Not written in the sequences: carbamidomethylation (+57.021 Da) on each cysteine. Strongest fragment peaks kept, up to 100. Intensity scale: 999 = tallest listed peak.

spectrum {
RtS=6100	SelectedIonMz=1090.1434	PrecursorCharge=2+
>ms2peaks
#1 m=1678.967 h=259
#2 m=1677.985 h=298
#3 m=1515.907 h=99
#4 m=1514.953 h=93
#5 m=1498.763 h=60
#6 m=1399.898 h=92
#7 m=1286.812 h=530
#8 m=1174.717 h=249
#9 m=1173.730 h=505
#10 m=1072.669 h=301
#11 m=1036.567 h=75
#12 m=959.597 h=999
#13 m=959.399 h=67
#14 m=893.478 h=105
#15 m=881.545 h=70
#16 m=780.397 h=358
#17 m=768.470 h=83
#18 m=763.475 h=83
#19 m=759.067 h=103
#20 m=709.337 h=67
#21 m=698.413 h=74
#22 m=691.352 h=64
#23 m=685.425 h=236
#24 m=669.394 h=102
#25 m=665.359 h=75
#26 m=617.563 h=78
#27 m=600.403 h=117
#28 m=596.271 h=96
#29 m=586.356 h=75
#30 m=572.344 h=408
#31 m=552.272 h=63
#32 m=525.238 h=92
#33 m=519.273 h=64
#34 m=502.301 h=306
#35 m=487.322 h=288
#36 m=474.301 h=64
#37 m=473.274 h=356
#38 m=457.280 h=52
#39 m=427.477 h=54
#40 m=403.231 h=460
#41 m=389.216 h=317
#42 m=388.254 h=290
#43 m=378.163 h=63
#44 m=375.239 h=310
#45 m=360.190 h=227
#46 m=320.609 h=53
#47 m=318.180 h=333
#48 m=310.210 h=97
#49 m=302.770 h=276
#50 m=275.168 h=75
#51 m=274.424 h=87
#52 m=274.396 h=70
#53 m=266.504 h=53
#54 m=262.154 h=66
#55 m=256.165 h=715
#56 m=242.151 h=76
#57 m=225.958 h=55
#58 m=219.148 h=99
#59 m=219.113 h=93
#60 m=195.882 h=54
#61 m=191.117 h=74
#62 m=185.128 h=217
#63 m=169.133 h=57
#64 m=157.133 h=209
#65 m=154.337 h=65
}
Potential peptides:
#1 AIAFVYDIITLPVYLVLQK - near certain, 99%
Intensity explained: 72%; Order not fixed by the main ion series: A1-I2, P12-V13, Q18-K19
Ion assignments: 275.168 y2; 388.254 y3; 487.322 y4; 600.403 y5; 763.475 y6; 959.597 y8; 1072.669 y9; 1173.730 y10; 1286.812 y11; 1399.898 y12; 1677.985 y14; 185.128 b2; 256.165 b3; 403.231 b4; 502.301 b5; 665.359 b6; 780.397 b7; 893.478 b8; 157.133 a2; 375.239 a4; 191.117 int AF-CO; 219.113 int AF; 242.151 int LQ; 310.210 int LPV; 318.180 int AFV; 360.190 int PVY; 378.163 int VYD; 473.274 int LPVY; 525.238 int FVYD; 572.344 int PVYLV; 685.425 int PVYLVL

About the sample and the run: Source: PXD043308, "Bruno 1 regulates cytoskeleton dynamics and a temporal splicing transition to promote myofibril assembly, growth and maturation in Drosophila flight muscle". Organism(s): Drosophila melanogaster. Recorded for this sample: material: flight muscle. Enzymatic digestion was performed using trypsin. The peptide ions were fragmented by HCD; the mass spectrometer was Q Exactive HF.